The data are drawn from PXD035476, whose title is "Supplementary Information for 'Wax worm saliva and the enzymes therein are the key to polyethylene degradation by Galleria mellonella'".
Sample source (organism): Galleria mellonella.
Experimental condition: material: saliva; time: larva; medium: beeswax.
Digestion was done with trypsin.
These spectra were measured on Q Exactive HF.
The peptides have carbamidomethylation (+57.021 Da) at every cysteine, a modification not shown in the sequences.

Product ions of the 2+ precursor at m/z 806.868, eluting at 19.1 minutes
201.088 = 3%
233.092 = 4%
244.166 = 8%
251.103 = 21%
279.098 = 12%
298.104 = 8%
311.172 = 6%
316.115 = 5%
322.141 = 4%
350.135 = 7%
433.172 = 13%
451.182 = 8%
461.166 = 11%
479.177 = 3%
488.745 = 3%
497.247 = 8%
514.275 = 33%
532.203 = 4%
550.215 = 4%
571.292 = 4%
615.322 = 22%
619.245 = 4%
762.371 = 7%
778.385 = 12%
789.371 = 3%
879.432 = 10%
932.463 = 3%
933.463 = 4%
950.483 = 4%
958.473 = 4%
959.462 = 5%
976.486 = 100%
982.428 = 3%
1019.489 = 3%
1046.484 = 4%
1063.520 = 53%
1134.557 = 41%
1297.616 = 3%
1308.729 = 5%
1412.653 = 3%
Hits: {"EADYASPTYTPQNR": "secure, 99%"}
PTMs: none | Elemental formula: C69H101N19O26 | Theoretical neutral mass: 1611.7165 Da | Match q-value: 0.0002 | Order taken from the database: E1-A2, P11-R14
Interpreted peaks: y4+ = 514.275 | y5+ = 615.322 | y6+ = 778.385 | y7+ = 879.432 | y8+ = 976.486 | y8++ = 488.745 | y9+ = 1063.520 | y10+ = 1134.557 | y11+ = 1297.616 | y12+ = 1412.653 | b2+ = 201.088 | b3+ = 316.115 | b4+ = 479.177 | b5+ = 550.215 | y4-NH3+ = 497.247 | y8-H2O+ = 958.473 | y8-NH3+ = 959.462 | y9-NH3+ = 1046.484 | b3-H2O+ = 298.104 | b4-H2O+ = 461.166 | b5-H2O+ = 532.203 | a4+ = 451.182 | int. DY-CO = 251.103 | int. DY = 279.098 | int. YAS = 322.141 | int. ADY = 350.135